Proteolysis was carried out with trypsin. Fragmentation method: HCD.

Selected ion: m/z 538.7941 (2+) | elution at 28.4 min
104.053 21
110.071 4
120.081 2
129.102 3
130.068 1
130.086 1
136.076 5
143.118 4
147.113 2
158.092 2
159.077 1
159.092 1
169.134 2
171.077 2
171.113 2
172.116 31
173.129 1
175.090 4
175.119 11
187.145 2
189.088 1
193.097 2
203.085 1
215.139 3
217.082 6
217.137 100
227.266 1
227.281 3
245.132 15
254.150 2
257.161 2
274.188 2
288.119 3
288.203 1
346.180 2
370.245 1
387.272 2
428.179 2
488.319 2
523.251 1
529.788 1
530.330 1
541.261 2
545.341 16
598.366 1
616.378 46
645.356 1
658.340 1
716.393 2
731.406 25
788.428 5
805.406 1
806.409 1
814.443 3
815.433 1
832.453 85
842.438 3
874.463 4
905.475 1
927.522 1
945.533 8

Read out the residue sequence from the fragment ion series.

The neutral mass calculated from the precursor m/z 538.7941 and charge 2+ is 1075.574 Da.

y series, read from the C-terminus, starting from water plus a proton (19.018):
y1 175.119: +156.101 = R
y2 274.188: +99.069 = V
y3 387.272: +113.084 = L/I
y4 488.319: +101.047 = T
y5 545.341: +57.022 = G
y6 616.378: +71.037 = A
y7 731.406: +115.028 = D
y8 832.453: +101.047 = T
y9 945.533: +113.080 = L/I
Last y -> MH+ (whole peptide): 131.05 = M

The b series is read from the N-terminus and starts from a proton (1.007):
b2 245.132: +244.125 = a gap that could be F + P, or L/I + M
b3 346.180: +101.048 = T

Calculated mass 1075.570 Da; matched peptide MITDAGTLVR. Telling L from I takes more than these masses.

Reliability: very high, 99%
What each peak is:
* 104.053 = M immonium
* 158.092 = y1-NH3
* 159.077 = internal GT
* 175.119 = y1
* 187.145 = internal IT-CO
* 189.088 = internal TD-CO
* 215.139 = internal IT
* 217.082 = internal TD
* 217.137 = a2
* 245.132 = b2
* 257.161 = y2-NH3
* 274.188 = y2
* 288.119 = internal TDA
* 346.180 = b3
* 370.245 = y3-NH3
* 387.272 = y3
* 488.319 = y4
* 529.788 = p-H2O++
* 545.341 = y5
* 598.366 = y6-H2O
* 616.378 = y6
* 731.406 = y7
* 814.443 = y8-H2O
* 815.433 = y8-NH3
* 832.453 = y8
* 927.522 = y9-H2O
* 945.533 = y9
Apparently also in the isolation window: MAGTADIEIR [z=2] - b2 203.085, y2 288.203, y4 530.330, y5 645.356, y6 716.393, y8 874.463